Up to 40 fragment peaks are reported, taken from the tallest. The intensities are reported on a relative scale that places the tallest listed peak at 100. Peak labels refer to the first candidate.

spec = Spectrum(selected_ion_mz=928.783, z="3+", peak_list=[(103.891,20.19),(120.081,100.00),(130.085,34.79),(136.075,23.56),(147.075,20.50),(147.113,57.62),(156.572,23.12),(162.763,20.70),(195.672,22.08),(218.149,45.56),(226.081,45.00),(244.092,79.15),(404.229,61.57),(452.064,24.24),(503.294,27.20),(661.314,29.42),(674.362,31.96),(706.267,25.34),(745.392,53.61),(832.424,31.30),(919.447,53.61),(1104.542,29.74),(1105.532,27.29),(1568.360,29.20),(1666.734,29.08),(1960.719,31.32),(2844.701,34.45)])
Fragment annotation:
y1 +K 147.113
y2 +A 218.149
y3 +W 404.229
y4 +V 503.294
y6 +GN 674.362
y7 +A 745.392
y8 +S 832.424
y9 +S 919.447
y11 +GQ 1104.542
y1-NH3 130.085
b3-H2O 244.092
a2 147.075
imm. F 120.081
Suggested sequence: SSSIGDLFRPDNMIFGQSSAGNVWAK
Confidence in the match: 90%
Theoretical neutral mass: 2783.3337 Da
Explained intensity: 62%
Cleavages seen: 9 of 25
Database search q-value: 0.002
Source protein: Tubulin beta chain (Q9HGV8)
Location: 62-87
Stretches of unproven order: S1-F15, G16-Q17, G21-N22

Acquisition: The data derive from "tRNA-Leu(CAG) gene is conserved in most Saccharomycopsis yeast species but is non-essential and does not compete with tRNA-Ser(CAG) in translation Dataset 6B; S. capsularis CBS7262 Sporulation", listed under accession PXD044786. organism=Saccharomycopsis capsularis. Sample conditions: strain: CBS7262; material: cells; treatment: sporulation conditions; medium: YM agar; time: 24 days at 25°C. Proteins were digested with trypsin. Mass spectrometer: Q Exactive. Multiply charged fragments may be listed at their singly charged m/z, since the data were charge-deconvoluted.